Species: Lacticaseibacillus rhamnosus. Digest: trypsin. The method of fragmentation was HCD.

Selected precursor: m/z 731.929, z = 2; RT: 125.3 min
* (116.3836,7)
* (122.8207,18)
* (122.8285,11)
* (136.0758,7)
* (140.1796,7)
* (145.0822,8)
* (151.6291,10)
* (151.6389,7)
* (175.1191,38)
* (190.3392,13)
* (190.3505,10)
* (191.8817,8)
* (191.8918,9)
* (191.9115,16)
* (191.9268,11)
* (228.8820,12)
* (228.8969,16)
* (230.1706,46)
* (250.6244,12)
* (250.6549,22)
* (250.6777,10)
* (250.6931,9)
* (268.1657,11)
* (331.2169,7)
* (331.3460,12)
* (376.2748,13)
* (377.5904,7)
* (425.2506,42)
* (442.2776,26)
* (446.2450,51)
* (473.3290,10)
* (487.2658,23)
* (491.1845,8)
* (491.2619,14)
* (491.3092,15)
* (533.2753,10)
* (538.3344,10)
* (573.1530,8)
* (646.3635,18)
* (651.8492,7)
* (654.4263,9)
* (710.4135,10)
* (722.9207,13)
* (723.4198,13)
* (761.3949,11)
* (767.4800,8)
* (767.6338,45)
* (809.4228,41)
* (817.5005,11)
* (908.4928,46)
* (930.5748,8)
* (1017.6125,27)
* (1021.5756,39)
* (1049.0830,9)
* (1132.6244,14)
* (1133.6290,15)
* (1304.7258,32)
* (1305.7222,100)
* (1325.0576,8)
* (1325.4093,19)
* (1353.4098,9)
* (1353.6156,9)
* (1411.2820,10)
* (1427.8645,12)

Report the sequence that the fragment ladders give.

The neutral mass calculated from the precursor m/z 731.929 and charge 2+ is 1461.843 Da.

y fragments, read from the C-terminus, starting with one water and one proton (19.018):
y1 175.1191: +156.1013 = R
y(n) 442.2776: +267.1585 = a gap (residues unknown)
y(n) 654.4263: +212.1487 = a gap that could be L/I + V
y(n) 817.5005: +163.0742 = Y
y(n) 930.5748: +113.0743 = L/I
y(n) 1017.6125: +87.0377 = S
y(n) 1132.6244: +115.0119 = D
Between the last y ion and the whole peptide (MH+): 330.23 = T with the terminal +229.16

We read the b series from the N-terminus, starting from a proton (1.007):
b1 331.2169: +330.2096 = T with the terminal +229.16
b2 446.2450: +115.0281 = D
b3 533.2753: +87.0303 = S
b4 646.3635: +113.0882 = L/I
b5 809.4228: +163.0593 = Y
b6 908.4928: +99.0700 = V
b7 1021.5756: +113.0828 = L/I

These steps get as far as [TMT6plex]-TDSLYVL[267.1585 Da]R, leaving the gaps open. L stands for leucine or isoleucine, which have the same mass.

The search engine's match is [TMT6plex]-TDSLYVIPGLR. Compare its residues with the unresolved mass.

The gap of 267.1585 is PGL, calculated 267.158.
The whole peptide comes to 1461.839 Da, against 1461.843 measured.

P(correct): 99%
Peak identities: y(1) (175.12), y(4) (442.28), y(6) (654.43), y(7) (817.50), y(8) (930.57), y(9) (1017.61), y(10) (1132.62), b(1) (331.22), b(2) (446.25), b(3) (533.28), b(4) (646.36), b(5) (809.42), b(6) (908.49), b(7) (1021.58), y(4)-NH3 (425.25), y(5)-NH3 (538.33), p-H2O^2+ (722.92), p-NH3^2+ (723.42), internal IPG (268.17), imm(Y) (136.08), tag ion (230.17), y(10) isotope (1133.63)